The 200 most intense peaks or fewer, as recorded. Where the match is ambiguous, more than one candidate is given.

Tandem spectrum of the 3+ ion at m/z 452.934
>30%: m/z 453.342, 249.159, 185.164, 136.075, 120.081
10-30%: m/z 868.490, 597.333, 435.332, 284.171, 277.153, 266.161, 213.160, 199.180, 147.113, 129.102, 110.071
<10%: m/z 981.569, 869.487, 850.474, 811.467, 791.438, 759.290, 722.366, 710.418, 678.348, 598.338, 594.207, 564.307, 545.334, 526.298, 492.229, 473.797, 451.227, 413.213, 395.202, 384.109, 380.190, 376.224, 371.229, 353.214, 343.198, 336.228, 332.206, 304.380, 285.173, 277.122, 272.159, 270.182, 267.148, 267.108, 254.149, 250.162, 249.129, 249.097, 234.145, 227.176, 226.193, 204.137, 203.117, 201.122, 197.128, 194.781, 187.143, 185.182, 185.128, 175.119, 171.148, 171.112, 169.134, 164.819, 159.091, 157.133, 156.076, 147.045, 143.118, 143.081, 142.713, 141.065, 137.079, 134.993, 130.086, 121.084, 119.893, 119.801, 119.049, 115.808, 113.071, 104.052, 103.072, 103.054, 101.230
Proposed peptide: YIVLGTIAIEHK
Confidence: near certain, 99%
Not ruled out: none close
Molecular formula: C64H105N15O17
Intensity explained: 64%
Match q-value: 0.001
Source protein: Uncharacterized protein (PCOR1329_LOCUS44802, A0ABN9U345)
Order taken from the database: Y1-I2
Peak assignments: 136.08 [Y immonium], 249.16 [a2], 185.16 [internal IV-CO], 284.17 [y2], 597.33 [y5], 868.49 [y8], 277.15 [b2], 213.16 [internal IV], 110.07 [H immonium], 129.10 [y1-H2O], 266.16 [y2-H2O], 147.11 [y1], 254.15 [internal LGT-H2O], 526.30 [y4], 130.09 [y1-NH3], 267.11 [internal EH], 869.49 [y8 isotope], 157.13 [internal IA-CO], 267.15 [y2-NH3], 710.42 [y6], 250.16 [a2 isotope], 413.21 [y3], 137.08 [Y immonium isotope], 395.20 [y3-H2O], 598.34 [y5 isotope], 185.13 [internal IA], 811.47 [y7], 272.16 [internal LGT], 981.57 [y9], 143.12 [internal LG-CO], 343.20 [internal GTIA], 171.11 [internal LG], 270.18 [internal VLG], 451.23 [internal AIEH], 850.47 [y8-H2O], 380.19 [internal IEH], 371.23 [internal VLGT], 249.10 [internal EH-H2O], 376.22 [b3], 285.17 [y2 isotope]

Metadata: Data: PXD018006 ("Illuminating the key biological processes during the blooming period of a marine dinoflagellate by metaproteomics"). Sample: Prorocentrum donghaiense. Conditions of this sample: material: cells (field phytoplankton); setting: coastal sea, dinoflagellate bloom area; extract: tryptic peptides, high-pH reversed-phase fraction. enzyme=trypsin. Instrument = Q Exactive HF; fragmentation = HCD.